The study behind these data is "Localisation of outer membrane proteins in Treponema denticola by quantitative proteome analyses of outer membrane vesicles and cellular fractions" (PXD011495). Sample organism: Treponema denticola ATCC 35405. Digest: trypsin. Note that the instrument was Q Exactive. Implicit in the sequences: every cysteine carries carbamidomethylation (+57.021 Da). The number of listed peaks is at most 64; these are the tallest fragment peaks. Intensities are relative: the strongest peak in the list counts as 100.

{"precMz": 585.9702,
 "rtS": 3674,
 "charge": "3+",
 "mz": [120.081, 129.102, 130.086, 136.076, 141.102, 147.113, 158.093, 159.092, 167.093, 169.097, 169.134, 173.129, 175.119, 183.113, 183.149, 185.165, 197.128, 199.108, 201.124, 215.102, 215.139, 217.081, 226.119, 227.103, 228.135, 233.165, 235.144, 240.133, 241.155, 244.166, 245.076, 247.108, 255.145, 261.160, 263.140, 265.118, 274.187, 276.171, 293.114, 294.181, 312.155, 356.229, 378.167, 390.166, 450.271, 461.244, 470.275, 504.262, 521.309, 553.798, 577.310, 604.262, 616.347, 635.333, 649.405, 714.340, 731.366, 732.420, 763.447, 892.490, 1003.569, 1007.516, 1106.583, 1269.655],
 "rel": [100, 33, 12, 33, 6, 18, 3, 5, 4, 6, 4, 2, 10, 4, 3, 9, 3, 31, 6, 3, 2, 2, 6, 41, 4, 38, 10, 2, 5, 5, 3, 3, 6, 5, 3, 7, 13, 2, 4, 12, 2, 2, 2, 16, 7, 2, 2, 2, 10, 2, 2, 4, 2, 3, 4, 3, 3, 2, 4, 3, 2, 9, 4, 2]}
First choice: FLPEYVDENKAGVFK (confident)
Molecular formula: C83H122N18O24
Error: +0.5 ppm
Matched intensity: 78%
Bond coverage: 12 of 14
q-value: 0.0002
Source protein: Pyruvate, phosphate dikinase (ppdK, Q73MK7)
Location: 804-818
Species: Treponema denticola
Precursor neutral mass: 1754.889 Da
Matched peaks:
y1: 147.113
y2: 294.181
y3²⁺: 197.128
y4: 450.271
y5: 521.309
y6: 649.405
y7: 763.447
y8: 892.490
y9: 1007.516
y9²⁺: 504.262
y10: 1106.583
y10²⁺: 553.798
y11: 1269.655
y11²⁺: 635.333
b2: 261.160
y1-H2O: 129.102
y1-NH3: 130.086
y2-H2O: 276.171
a2: 233.165
int PE-CO: 199.108
int VD: 215.102
int DE-CO: 217.081
int PE: 227.103
int AGV: 228.135
int YV-CO: 235.144
int DE: 245.076
int YV: 263.140
int EY-CO: 265.118
int EY: 293.114
int KAGV: 356.229
int YVD: 378.167
int PEY: 390.166
int PEYVD: 604.262
imm. F: 120.081
imm. Y: 136.076